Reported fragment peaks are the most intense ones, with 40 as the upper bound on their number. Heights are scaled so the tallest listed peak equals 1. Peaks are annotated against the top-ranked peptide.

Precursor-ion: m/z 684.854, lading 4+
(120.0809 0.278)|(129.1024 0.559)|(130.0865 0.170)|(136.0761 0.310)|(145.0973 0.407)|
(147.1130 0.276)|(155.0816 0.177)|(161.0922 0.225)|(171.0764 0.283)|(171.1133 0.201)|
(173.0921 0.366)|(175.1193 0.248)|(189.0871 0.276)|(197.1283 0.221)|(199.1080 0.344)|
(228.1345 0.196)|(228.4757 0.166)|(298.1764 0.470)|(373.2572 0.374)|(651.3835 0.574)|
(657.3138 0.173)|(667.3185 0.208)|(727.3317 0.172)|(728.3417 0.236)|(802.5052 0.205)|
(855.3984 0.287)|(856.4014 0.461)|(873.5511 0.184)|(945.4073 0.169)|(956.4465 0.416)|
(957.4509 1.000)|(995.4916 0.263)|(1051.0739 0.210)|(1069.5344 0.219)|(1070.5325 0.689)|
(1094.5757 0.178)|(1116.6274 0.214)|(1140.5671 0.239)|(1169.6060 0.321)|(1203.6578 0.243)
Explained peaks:
147.1130: y1 +K
802.5052: y7
1116.6274: y11
1203.6578: y12 +S
1094.5757: y23²⁺
173.0921: b2 +AT
129.1024: y1-H2O
130.0865: y1-NH3
155.0816: b2-H2O
145.0973: a2
Putative peptide: ATSTSTSGAGDVGKEALSGGEASLVEKVK
Certainty: probable, 90%
Other possibilities: n/a
Modified residues: none | Share of listed intensity explained: 23% | Taxon: Homo sapiens | Residues the ladder does not order: A1-T2, S3-T6, S7-L17, G19-A22, S23-V28

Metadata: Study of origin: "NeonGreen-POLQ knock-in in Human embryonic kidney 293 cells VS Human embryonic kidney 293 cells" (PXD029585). The sample under study is from Homo sapiens. The sample: strain: HEK-293T; material: nuclear extract; extract: mNeonGreen-Trap immunoprecipitation. Digestion: trypsin. Instrument: Orbitrap Exploris 480; fragmentation: HCD.